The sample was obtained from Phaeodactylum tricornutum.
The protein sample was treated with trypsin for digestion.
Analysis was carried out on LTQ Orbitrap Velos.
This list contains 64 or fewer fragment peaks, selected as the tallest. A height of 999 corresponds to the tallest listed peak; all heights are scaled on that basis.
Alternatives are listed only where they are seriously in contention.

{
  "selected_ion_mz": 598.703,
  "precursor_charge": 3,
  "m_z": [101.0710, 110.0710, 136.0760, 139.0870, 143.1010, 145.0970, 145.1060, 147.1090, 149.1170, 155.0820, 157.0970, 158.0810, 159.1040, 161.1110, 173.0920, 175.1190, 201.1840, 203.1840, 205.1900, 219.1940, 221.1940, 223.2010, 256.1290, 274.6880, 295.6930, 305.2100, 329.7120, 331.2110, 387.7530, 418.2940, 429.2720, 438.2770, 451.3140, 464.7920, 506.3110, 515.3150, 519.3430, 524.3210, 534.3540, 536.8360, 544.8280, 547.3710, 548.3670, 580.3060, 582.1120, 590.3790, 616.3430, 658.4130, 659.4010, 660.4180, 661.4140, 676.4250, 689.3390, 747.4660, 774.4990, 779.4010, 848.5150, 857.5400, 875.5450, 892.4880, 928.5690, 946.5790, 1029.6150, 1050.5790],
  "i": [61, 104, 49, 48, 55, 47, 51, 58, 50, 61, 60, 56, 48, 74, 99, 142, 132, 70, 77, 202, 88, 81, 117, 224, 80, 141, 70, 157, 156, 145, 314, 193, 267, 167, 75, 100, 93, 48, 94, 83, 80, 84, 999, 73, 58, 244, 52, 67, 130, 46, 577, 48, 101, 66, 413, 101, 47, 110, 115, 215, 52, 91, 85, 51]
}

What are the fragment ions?
y1 at 451.3140, y2 at 548.3670, y2^2 at 274.6880, y3 at 676.4250, y4 at 747.4660, y5 at 848.5150, b2 at 519.3430, b3 at 590.3790, b4 at 661.4140, b5 at 774.4990, b6 at 875.5450, b7 at 946.5790, y3-H2O at 658.4130, y3-NH3 at 659.4010, b6-H2O at 857.5400, b7-H2O at 928.5690, b8-H2O at 1029.6150, int. TA-CO at 145.0970, int. TA-H2O at 155.0820, int. TA at 173.0920, imm(Q) at 101.0710, whole tag at 305.2100

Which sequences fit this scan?
[+304.2054]-TLAALTATAQPK[+304.2054]
ID confidence: 98%

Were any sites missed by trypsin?
No, none.

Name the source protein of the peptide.
acetylornithine transaminase (PHATRDRAFT_50577, B7GEJ6), residues 200 to 211.

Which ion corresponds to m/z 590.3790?
m/z 590.3790 is identified as b3, representing the first 3 residues (TLA), charge 1+.

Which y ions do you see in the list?
y1, y2, y3, y4 and y5.